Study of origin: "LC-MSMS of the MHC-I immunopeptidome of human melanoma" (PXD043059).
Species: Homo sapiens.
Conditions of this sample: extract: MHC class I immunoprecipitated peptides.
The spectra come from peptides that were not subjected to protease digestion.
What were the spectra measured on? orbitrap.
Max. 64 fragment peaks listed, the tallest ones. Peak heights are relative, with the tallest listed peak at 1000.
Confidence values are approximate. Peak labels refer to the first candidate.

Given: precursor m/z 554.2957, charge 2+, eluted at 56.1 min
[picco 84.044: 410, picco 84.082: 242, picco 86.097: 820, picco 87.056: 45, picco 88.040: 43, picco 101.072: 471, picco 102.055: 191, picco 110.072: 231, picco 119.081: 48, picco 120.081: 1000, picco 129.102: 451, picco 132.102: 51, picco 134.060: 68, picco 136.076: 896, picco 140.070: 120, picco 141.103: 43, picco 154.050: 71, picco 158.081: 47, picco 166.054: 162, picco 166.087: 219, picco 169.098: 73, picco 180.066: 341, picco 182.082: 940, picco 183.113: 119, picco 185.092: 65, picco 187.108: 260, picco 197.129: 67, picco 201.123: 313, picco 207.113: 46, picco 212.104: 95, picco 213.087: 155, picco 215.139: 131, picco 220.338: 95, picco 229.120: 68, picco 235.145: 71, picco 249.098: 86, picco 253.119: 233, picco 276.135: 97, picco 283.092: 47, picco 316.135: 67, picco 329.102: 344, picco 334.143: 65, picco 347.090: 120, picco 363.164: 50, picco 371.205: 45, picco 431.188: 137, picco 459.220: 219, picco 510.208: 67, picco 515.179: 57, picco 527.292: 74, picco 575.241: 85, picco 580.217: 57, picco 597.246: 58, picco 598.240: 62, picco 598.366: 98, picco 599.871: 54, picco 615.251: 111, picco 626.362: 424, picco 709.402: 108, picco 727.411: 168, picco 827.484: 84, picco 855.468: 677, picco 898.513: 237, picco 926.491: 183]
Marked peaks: 182.082 = y1; 253.119 = y2; 371.205 = b3; 527.292 = b5; 626.362 = b6; 727.411 = b7; 855.468 = b8; 363.164 = y3-H2O; 709.402 = b7-H2O; 88.040 = a1; 187.108 = a2; 598.366 = a6; 84.044 = Q-NH3 immonium; 101.072 = Q immonium; 136.076 = Y immonium
Likeliest peptide: DVRVGVTQAY (0.99)
Modifications: none
Elemental formula: C48H78N14O16
Monoisotopic mass: 1106.5720 Da
Mass error: +4.4 ppm
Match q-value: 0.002
Measured neutral mass: 1106.577 Da